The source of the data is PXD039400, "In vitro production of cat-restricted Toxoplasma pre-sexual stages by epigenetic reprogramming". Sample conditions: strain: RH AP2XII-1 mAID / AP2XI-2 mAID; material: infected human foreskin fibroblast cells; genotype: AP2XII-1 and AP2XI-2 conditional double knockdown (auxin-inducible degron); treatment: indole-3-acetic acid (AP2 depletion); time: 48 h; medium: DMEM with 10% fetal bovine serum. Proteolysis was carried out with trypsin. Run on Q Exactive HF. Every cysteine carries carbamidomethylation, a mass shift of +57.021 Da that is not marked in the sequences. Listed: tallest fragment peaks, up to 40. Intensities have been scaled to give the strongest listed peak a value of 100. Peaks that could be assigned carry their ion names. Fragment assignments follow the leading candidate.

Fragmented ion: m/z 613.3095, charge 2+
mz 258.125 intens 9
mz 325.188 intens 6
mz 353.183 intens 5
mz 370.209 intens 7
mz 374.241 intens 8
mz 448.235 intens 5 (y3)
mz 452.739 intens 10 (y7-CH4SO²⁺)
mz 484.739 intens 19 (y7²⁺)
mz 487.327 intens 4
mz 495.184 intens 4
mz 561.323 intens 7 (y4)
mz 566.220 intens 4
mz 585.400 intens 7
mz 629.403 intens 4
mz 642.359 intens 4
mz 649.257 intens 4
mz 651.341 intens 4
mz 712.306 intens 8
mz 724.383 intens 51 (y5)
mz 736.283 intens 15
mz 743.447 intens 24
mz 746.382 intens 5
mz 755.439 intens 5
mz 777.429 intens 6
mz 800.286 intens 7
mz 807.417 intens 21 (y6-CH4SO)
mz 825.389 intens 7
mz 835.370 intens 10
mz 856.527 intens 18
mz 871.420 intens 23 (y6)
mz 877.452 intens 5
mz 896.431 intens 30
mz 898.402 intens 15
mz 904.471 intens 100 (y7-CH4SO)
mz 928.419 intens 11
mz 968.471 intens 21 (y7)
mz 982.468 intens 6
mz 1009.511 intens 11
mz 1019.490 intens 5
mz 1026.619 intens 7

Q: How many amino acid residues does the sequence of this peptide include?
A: 10 residues.

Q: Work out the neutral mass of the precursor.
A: The m/z less the proton mass (1.00728), all multiplied by 2, is 1224.604 Da.

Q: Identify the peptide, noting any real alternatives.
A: ASVPM[Oxidation]YLLCR, probability 99%

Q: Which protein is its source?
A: asparagine synthase (glutamine-hydrolyzing) (TGVEG_253430, B9PWN3, Toxoplasma gondii), residues 357 to 366 (other genes whose proteins hold it: 1).

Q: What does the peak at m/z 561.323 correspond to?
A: m/z 561.323 is labelled y4, which refers to the last 4 residues (LLCR), charge 1+.

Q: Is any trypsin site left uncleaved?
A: No site was missed.

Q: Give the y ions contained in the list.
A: y3, y4, y5, y6 and y7.